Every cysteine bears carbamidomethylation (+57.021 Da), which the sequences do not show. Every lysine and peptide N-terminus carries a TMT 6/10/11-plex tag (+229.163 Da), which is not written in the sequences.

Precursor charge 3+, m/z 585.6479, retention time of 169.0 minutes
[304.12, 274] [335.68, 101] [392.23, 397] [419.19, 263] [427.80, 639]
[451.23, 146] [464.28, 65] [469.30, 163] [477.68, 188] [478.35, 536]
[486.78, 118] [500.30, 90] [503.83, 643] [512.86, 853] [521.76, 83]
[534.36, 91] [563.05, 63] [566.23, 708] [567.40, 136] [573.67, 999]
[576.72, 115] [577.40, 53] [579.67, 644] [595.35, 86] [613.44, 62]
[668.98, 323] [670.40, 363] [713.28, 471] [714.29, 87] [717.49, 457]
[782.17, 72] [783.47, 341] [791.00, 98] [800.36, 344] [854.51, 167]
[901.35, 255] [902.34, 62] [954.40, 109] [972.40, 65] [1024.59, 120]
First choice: VGNLGLATSFFN(+0.98)ER [confident]
Formula: C76[13C]4H124N19[15N]O24 | Calculated monoisotopic mass: 1753.9202 Da | Explained intensity: 76% | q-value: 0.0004 | Observed mass: 1753.922 Da | Residues the ladder does not order: V1-N3
Ions assigned: 304.12 = y2, 419.19 = y3, 566.23 = y4, 713.28 = y5, 800.36 = y6, 901.35 = y7, 451.23 = y7²⁺, 972.40 = y8, 486.78 = y8²⁺, 500.30 = b3, 613.44 = b4, 670.40 = b5, 335.68 = b5²⁺, 783.47 = b6, 854.51 = b7, 427.80 = b7²⁺, 478.35 = b8²⁺, 521.76 = b9²⁺, 668.98 = b11²⁺, 791.00 = b13²⁺, 954.40 = y8-H2O, 534.36 = y9-H2O²⁺, 469.30 = b8-H2O²⁺, 1024.59 = b9-H2O, 512.86 = b9-H2O²⁺, 717.49 = b12-H2O²⁺, 595.35 = b10²⁺ or b4-H2O, 579.67 = p-H2O³⁺, 567.40 = y4 13C, 714.29 = y5 13C, 902.34 = y7 13C

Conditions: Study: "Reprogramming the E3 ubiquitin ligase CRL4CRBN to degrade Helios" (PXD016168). In terms of species, the sample is from Homo sapiens. Sample details: run type: fraction series; strain: Jurkat; material: cells; health: T-cell acute lymphoblastic leukemia cell line; time: 4 hours; tmt channels: vehicle (DMSO) x3, ALV1 1 µM, ALV2 1 µM; fraction: 3. The protease used was trypsin. Which instrument and fragmentation? Orbitrap Fusion Lumos and CID. MS2 resolution: low (0.5 m/z tolerance).